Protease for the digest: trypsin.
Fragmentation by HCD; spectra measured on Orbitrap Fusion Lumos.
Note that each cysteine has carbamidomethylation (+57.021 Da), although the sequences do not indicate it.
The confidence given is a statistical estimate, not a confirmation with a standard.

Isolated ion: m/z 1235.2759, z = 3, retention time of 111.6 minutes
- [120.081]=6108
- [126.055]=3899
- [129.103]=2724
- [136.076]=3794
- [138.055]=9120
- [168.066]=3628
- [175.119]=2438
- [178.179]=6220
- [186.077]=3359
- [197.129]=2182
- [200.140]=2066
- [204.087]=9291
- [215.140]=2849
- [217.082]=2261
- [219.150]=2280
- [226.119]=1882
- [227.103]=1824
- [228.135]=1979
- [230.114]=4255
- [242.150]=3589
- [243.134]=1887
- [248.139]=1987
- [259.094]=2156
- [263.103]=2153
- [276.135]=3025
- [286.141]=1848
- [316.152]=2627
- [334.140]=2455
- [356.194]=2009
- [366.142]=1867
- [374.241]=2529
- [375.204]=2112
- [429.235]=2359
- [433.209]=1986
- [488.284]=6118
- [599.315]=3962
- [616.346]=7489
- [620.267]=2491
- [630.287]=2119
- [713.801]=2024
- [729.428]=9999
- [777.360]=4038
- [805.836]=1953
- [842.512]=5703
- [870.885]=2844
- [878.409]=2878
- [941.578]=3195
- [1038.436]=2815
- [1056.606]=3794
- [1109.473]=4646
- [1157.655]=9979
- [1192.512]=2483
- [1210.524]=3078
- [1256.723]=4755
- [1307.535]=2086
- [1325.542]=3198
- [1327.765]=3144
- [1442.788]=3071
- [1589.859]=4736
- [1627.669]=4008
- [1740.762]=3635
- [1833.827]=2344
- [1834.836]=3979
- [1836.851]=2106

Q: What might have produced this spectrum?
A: EIYSHFTCATDTSNIQFVFDAVTDVIIQNNLK
Certainty: firm

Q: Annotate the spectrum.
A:
120.081 F immonium
129.103 y1-H2O
136.076 Y immonium
200.140 internal NI-CO
215.140 a2
217.082 internal TD
228.135 internal NI
242.150 internal IQ
243.134 b2
248.139 internal QF-CO
263.103 internal FD
276.135 internal QF
286.141 internal DAV
316.152 internal VTD
334.140 internal FDA
356.194 internal NIQ
374.241 y3
375.204 internal QFV
429.235 internal TDVI
433.209 internal VFDA
488.284 y4
599.315 y5-NH3
616.346 y5
630.287 b5
713.801 b12^2
729.428 y6
777.360 b6
842.512 y7
870.885 b15^2
878.409 b7
941.578 y8
1038.436 b8
1056.606 y9
1109.473 b9
1157.655 y10
1192.512 b10-H2O
1210.524 b10
1256.723 y11
1307.535 b11-H2O
1325.542 b11
1327.765 y12
1442.788 y13
1589.859 y14
1627.669 b14
1740.762 b15

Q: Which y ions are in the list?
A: y3, y4, y5, y6, y7, y8, y9, y10, y11, y12, y13 and y14.

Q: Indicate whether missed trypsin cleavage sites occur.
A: No, none.

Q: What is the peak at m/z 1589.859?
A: The m/z 1589.859 peak is y14, meaning the last 14 residues (FDAVTDVIIQNNLK), charge 1+.

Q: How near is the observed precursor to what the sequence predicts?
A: m/z calculated: 1235.2698. Resulting error: +4.9 ppm.